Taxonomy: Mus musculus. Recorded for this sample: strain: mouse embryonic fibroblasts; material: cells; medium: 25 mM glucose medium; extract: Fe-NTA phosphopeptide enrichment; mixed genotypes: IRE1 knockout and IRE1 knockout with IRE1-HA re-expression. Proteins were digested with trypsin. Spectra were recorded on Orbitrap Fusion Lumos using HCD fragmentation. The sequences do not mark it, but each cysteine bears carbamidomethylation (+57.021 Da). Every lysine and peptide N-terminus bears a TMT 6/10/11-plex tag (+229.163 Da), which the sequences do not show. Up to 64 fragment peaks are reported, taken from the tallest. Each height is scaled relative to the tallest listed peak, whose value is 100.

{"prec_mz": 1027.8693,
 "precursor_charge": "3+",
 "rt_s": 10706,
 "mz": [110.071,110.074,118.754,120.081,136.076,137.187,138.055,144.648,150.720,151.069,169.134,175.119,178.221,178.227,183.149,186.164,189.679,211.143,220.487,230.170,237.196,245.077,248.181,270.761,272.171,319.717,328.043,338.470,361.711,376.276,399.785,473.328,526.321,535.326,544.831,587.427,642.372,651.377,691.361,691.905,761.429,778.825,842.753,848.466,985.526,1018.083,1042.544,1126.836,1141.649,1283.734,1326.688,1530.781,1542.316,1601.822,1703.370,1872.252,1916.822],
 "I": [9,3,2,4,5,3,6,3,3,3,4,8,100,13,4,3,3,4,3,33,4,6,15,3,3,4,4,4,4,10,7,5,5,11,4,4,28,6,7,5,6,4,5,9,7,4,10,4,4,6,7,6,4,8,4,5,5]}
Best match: KGS[Phospho]LQDVDVAGFGNLGHSASFLAPR (99%)
Theoretical neutral mass: 3080.5850 Da
Precursor mass error: +0.3 ppm
Explained intensity: 38%
Bonds covered: 11 of 24
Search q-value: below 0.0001
Organism: Mus musculus
Neutral mass: 3080.586 Da
Annotation:
110.071 H immonium
120.081 F immonium
175.119 y1
230.170 whole tag
272.171 y2
535.326 b6-H3PO4++
587.427 b1
642.372 b8-H3PO4++
691.361 b8++
691.905 b9-H3PO4++
761.429 y7
848.466 y8
985.526 y9
1042.544 y10
1283.734 b8-H3PO4
1326.688 y13
1530.781 y15
1601.822 y16